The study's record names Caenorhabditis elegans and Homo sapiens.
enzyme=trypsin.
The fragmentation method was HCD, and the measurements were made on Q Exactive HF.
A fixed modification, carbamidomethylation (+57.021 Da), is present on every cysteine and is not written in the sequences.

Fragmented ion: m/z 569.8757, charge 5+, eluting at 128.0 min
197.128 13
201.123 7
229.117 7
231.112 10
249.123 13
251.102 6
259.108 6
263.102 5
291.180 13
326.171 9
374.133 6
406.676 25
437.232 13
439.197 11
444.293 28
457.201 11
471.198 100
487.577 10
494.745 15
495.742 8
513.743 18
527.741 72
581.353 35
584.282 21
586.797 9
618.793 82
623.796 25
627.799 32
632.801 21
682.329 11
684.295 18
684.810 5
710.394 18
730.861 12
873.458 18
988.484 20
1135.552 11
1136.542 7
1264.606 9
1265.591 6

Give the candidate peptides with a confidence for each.
M[Oxidation]NREHQELLSMPVEFDYEHGLVR (prob. 0.99)

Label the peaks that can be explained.
444.293  y4+
581.353  y5+
291.180  y5++
710.394  y6+
873.458  y7+
437.232  y7++
988.484  y8+
494.745  y8++
1135.552  y9+
1264.606  y10+
632.801  y10++
682.329  y11++
730.861  y12++
487.577  y12+++
684.295  b5+
406.676  b6++
471.198  b7++
527.741  b8++
584.282  b9++
627.799  b10++
623.796  y10-H2O++
618.793  b10-H2O++
684.810  b11-NH3++
197.128  internal PV
201.123  internal LS
229.117  internal VE
263.102  internal FD
326.171  internal PVE

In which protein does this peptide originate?
Vitellogenin-6 (vit-6, P18948, Caenorhabditis elegans), residues 111 to 133.

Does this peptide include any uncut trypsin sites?
1 (after R3).